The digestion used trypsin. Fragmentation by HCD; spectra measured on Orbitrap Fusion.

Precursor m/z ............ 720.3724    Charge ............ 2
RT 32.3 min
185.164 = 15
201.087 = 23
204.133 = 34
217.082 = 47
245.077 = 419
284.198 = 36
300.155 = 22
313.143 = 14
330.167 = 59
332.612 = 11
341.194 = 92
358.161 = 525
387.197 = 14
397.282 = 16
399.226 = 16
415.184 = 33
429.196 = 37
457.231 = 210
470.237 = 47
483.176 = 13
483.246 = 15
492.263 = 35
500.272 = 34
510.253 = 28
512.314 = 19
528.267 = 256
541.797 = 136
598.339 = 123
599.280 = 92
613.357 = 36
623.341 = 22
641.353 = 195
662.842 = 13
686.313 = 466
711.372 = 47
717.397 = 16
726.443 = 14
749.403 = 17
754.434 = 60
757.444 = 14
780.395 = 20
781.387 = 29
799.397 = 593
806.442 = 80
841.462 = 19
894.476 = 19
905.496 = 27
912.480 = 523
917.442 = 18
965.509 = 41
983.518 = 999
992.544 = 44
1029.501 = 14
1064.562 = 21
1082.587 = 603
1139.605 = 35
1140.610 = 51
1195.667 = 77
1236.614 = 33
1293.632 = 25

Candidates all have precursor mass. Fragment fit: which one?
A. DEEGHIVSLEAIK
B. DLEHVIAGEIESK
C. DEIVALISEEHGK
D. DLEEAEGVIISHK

DEIVALISEEHGK (C). Matched b and y fragment ions: 4 for A, 4 for B, 22 for C and 4 for D.

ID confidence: confident
Peak assignments: 204.13 = y2, 217.08 = a2, 245.08 = b2, 284.20 = internal IVA, 330.17 = a3, 341.19 = y3, 358.16 = b3, 397.28 = internal IVAL, 457.23 = b4, 470.24 = y4, 492.26 = y9 2+, 500.27 = a5, 510.25 = b5-H2O, 528.27 = b5, 541.80 = y10 2+, 598.34 = y11 2+, 599.28 = y5, 613.36 = a6, 623.34 = b6-H2O, 641.35 = b6, 686.31 = y6, 711.37 = precursor-H2O 2+, 726.44 = a7, 754.43 = b7, 781.39 = y7-H2O, 799.40 = y7, 841.46 = b8, 894.48 = y8-H2O, 912.48 = y8, 965.51 = y9-H2O, 983.52 = y9, 1082.59 = y10, 1195.67 = y11, 1236.61 = b11, 1293.63 = b12
Apparently also in the isolation window: EAVFSVGSTTLATR [z=2] - 201.09 = b2, 300.16 = b3, 806.44 = y8, 992.54 = y10, 1139.61 = y11